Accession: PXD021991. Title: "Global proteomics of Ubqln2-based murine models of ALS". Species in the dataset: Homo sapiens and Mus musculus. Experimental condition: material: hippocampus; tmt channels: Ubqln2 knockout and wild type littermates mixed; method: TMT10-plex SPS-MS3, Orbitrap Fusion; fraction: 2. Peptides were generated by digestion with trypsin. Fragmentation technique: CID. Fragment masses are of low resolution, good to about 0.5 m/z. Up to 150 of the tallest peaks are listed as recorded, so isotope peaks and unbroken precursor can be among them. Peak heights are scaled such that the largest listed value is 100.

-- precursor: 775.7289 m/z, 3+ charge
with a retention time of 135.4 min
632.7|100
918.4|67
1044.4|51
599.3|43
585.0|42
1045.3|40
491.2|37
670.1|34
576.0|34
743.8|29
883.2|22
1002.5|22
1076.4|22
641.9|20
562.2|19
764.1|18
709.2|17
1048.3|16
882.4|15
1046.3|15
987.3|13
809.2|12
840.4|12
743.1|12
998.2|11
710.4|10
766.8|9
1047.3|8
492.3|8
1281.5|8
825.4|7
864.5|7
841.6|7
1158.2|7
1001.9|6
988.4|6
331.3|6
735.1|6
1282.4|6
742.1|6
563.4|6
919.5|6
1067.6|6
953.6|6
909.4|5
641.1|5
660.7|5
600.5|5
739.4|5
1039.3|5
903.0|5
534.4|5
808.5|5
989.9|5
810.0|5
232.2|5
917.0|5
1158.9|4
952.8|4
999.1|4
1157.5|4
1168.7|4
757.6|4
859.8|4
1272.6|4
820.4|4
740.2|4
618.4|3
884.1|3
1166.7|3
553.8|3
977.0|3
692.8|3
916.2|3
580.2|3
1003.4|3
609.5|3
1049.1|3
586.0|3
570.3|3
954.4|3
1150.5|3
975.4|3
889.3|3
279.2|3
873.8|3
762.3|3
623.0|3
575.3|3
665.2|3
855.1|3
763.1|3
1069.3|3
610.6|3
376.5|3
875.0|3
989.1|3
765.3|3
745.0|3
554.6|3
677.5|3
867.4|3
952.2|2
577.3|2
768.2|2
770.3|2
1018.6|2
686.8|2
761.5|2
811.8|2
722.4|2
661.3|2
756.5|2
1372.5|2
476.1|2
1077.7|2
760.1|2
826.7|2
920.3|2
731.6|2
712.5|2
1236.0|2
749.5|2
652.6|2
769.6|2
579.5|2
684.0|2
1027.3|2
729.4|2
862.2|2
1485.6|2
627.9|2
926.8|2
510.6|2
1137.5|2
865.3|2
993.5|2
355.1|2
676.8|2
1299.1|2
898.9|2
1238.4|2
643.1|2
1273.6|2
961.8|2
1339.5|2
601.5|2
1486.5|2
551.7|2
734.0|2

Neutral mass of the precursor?
Mass (neutral) 2324.165 Da, computed as (m/z − 1.00728) × 3.

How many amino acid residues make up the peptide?
Peptide length = 19 residues.

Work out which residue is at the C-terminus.
Arginine, symbol R.

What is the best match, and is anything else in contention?
  [TMT6plex]-AANIPEQNTIGFMFAC[Carbamidomethyl]VGR (prob. 99%)

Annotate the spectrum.
491.2  y4
562.2  y5
709.2  y6
840.4  y7
987.3  y8
1044.4  y9
1157.5  y10
1372.5  y12
686.8  y12(2+)
599.3  b4
825.4  b6
585.0  b9(2+)
670.1  b11(2+)
743.8  b12(2+)
809.2  b13(2+)
882.4  b14(2+)
918.4  b15(2+)
998.2  b16(2+)
1076.4  b18(2+)
576.0  b9-18(2+)
492.3  y4 13C
563.4  y5 13C
600.5  b4 13C
710.4  y6 13C
988.4  y8 13C
1045.3  y9 13C

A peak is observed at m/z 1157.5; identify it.
The peak at m/z 1157.5 belongs to y10, i.e. the last 10 residues (IGFMFACVGR), charge 1+.

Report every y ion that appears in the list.
y4, y5, y6, y7, y8, y9, y10 and y12.